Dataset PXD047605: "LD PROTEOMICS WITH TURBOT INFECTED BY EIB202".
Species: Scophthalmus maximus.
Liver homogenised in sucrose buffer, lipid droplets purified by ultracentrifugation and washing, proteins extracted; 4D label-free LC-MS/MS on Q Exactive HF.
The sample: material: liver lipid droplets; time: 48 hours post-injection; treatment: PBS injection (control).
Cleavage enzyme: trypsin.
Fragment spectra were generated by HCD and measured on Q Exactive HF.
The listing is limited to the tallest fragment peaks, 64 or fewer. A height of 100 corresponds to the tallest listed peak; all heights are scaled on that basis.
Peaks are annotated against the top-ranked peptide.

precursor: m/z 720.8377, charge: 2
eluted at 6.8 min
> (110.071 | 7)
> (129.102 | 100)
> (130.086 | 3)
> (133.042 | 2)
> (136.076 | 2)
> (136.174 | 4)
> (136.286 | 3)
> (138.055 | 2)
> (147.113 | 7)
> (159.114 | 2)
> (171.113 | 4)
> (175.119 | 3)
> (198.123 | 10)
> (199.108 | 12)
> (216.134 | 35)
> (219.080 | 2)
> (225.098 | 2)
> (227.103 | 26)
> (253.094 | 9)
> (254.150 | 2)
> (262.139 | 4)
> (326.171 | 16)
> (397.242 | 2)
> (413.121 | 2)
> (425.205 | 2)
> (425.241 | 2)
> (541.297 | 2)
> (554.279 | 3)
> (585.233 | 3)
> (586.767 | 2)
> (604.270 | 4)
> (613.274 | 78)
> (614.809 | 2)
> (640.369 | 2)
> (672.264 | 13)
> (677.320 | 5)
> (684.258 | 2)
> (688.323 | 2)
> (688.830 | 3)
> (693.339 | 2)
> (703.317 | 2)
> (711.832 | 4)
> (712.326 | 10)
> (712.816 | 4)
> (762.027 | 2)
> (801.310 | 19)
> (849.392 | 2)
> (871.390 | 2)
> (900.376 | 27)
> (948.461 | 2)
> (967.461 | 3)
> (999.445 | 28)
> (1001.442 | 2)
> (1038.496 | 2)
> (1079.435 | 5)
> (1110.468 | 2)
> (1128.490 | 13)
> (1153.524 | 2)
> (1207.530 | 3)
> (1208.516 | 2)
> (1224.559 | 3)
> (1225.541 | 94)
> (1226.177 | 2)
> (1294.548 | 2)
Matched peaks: y1 = 147.113 | y2 = 262.139 | y3 = 425.205 | y4 = 585.233 | y5 = 672.264 | y6 = 801.310 | y7 = 900.376 | y8 = 999.445 | y9 = 1128.490 | y10 = 1225.541 | y10 2+ = 613.274 | y11 2+ = 677.320 | b2 = 216.134 | b5 = 541.297 | b6 = 640.369 | y1-H2O = 129.102 | y1-NH3 = 130.086 | y9-H2O = 1110.468 | y10-H2O = 1207.530 | y10-NH3 = 1208.516 | y10-H2O 2+ = 604.270 | b2-H2O = 198.123 | b2-NH3 = 199.108 | prec-H2O 2+ = 711.832 | prec-NH3 2+ = 712.326 | internal PE = 227.103 | internal PEV = 326.171 | internal PEVV = 425.241 | internal PEVVE = 554.279 | immonium C(cam) = 133.042 | immonium Y = 136.076
Peptide: SKPEVVESC(cam)YDK (prob. 0.99)
PTMs: carbamidomethylation on C9
Formula: C61H97N15O23S
Monoisotopic mass: 1439.6602 Da
Matched intensity: 85%
Backbone bonds with an ion: 11 of 11
Observed mass: 1439.661 Da
Probable co-eluting peptide: AM(ox)ADASSQGNYGVR, charge 2, m/z 721.82; its peaks: y1 = 175.119 | b2 = 219.080 | y9 = 967.461 | y10 = 1038.496 | y11 = 1153.524 | y12 = 1224.559